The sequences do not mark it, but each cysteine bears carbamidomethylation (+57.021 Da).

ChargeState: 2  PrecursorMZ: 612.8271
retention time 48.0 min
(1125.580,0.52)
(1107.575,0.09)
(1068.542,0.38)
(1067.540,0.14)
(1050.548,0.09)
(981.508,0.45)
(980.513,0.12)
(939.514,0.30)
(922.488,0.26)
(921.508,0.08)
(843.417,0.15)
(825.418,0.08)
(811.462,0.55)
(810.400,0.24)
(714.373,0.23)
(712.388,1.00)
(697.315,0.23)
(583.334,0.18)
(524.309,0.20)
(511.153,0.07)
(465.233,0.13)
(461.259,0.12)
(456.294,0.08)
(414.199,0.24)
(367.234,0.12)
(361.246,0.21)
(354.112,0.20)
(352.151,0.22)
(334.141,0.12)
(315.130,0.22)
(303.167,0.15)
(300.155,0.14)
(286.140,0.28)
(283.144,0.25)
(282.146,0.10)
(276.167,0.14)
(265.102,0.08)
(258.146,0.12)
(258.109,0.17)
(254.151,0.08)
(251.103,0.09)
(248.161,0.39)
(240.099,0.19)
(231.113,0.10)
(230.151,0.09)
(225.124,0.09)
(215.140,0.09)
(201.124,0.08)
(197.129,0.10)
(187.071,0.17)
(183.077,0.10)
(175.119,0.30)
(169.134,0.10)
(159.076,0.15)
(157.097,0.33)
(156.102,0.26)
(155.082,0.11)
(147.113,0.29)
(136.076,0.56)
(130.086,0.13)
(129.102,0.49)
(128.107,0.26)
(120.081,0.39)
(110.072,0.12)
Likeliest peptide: VGEQVTSYLTK
Estimated confidence: confident, 99%
Modifications: none
Calculated monoisotopic mass: 1223.6398 Da
Error: -0.1 ppm
Matched intensity: 60%
Backbone bonds with an ion: 9 of 10
Protein's organism: Homo sapiens
Observed mass: 1223.640 Da
Residues whose order the peaks leave open: T6-S7
Annotated peaks:
(1125.580,0.52) = y10
(1107.575,0.09) = y10-18
(1068.542,0.38) = ?
(1067.540,0.14) = ?
(1050.548,0.09) = y9-18
(981.508,0.45) = ?
(980.513,0.12) = ?
(939.514,0.30) = y8
(922.488,0.26) = y8-17
(921.508,0.08) = y8-18
(843.417,0.15) = ?
(825.418,0.08) = ?
(811.462,0.55) = y7
(810.400,0.24) = ?
(714.373,0.23) = ?
(712.388,1.00) = y6
(697.315,0.23) = ?
(583.334,0.18) = ?
(524.309,0.20) = y4
(511.153,0.07) = ?
(465.233,0.13) = int. TSYL
(461.259,0.12) = y8-18^2+
(456.294,0.08) = ?
(414.199,0.24) = b4
(367.234,0.12) = ?
(361.246,0.21) = y3
(354.112,0.20) = ?
(352.151,0.22) = int. TSY
(334.141,0.12) = int. TSY-18
(315.130,0.22) = int. GEQ
(303.167,0.15) = ?
(300.155,0.14) = ?
(286.140,0.28) = b3
(283.144,0.25) = ?
(282.146,0.10) = ?
(276.167,0.14) = ?
(265.102,0.08) = ?
(258.146,0.12) = a3
(258.109,0.17) = int. EQ
(254.151,0.08) = ?
(251.103,0.09) = int. SY
(248.161,0.39) = y2
(240.099,0.19) = int. EQ-18
(231.113,0.10) = ?
(230.151,0.09) = y2-18
(225.124,0.09) = ?
(215.140,0.09) = int. LT
(201.124,0.08) = int. VT
(197.129,0.10) = int. LT-18
(187.071,0.17) = int. GE
(183.077,0.10) = ?
(175.119,0.30) = ?
(169.134,0.10) = ?
(159.076,0.15) = int. GE-28
(157.097,0.33) = b2
(156.102,0.26) = ?
(155.082,0.11) = ?
(147.113,0.29) = y1
(136.076,0.56) = imm Y
(130.086,0.13) = y1-17
(129.102,0.49) = a2
(128.107,0.26) = ?
(120.081,0.39) = ?
(110.072,0.12) = ?

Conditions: Taxonomy: Homo sapiens. Conditions of this sample: clinical group: histologically normal; time: adult; material: natural killer cells; extract: SDS-PAGE gel protein fractionation; method: gel fractionation, LTQ Orbitrap Elite; fraction: 23. Tandem mass spectra were obtained by HCD.